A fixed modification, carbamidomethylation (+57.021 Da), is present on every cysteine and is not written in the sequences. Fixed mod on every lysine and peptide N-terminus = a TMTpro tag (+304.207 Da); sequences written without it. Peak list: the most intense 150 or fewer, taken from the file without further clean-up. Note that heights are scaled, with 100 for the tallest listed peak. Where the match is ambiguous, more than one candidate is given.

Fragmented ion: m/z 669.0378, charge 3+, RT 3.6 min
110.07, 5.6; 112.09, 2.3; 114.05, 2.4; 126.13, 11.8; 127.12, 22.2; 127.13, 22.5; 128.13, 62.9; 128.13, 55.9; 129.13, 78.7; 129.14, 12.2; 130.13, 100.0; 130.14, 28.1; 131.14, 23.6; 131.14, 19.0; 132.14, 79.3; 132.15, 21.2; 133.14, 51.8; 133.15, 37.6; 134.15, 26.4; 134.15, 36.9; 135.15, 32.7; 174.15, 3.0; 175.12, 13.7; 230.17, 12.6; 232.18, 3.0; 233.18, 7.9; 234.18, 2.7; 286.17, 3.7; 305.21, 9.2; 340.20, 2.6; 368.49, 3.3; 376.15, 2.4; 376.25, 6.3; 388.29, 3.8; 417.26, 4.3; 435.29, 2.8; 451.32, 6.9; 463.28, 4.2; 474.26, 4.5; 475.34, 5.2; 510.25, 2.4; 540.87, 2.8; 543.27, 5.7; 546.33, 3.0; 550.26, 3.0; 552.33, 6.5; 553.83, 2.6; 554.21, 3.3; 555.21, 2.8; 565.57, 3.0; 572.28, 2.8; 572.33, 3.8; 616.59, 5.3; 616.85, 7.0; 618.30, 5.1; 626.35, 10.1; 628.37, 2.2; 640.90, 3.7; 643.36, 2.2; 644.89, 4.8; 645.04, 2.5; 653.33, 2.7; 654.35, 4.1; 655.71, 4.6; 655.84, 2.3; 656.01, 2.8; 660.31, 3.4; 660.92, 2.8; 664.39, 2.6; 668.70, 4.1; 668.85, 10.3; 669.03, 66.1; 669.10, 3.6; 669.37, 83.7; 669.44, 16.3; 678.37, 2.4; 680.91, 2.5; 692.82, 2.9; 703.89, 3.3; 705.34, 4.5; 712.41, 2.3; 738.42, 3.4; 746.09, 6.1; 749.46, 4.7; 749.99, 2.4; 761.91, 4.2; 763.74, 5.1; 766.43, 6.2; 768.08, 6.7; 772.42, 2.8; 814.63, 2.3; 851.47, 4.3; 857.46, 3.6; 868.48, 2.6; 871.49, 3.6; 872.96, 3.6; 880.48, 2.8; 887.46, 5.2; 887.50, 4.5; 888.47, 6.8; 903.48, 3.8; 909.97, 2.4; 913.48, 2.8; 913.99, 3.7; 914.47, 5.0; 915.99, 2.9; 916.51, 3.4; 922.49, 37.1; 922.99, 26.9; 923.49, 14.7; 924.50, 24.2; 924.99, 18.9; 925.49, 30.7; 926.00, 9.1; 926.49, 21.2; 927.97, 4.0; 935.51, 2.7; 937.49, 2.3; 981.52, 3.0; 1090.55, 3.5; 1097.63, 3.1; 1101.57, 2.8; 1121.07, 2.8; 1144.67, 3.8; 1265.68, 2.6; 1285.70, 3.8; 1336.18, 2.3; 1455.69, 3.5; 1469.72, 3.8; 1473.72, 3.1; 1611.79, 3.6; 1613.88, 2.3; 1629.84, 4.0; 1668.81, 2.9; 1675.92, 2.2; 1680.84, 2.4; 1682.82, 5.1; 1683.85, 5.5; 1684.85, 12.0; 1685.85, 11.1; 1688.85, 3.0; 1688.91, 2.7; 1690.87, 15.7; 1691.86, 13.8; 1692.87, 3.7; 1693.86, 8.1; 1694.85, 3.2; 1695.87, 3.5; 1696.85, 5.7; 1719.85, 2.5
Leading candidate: ALPYLQQDPVSGLSGR (60%)
Observed mass: 2004.092 Da
Explained peaks: 112.09 -> imm R-NH3, 126.13 -> reporter, 127.12 -> reporter, 127.13 -> reporter, 128.13 -> reporter, 128.13 -> reporter, 129.13 -> reporter, 129.14 -> reporter, 130.13 -> reporter, 130.14 -> reporter, 131.14 -> reporter, 131.14 -> reporter, 132.14 -> reporter, 132.15 -> reporter, 133.14 -> reporter, 133.15 -> reporter, 134.15 -> reporter, 134.15 -> reporter, 135.15 -> reporter, 175.12 -> y1, 305.21 -> cleaved tag, 376.25 -> b1, 572.28 -> y11(2+), 669.03 -> precursor(3+), 669.37 -> precursor(3+) M+1, 749.46 -> b4, 772.42 -> y8, 887.46 -> y9, 1629.84 -> y15

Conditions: Source species: Homo sapiens. Conditions of this sample: run type: fraction series; material: spinal cord tissue; extract: high-pH reversed-phase peptide fraction; fraction: 05. Protease for the digest: trypsin. Fragmentation was carried out by HCD, with Orbitrap Astral as the instrument.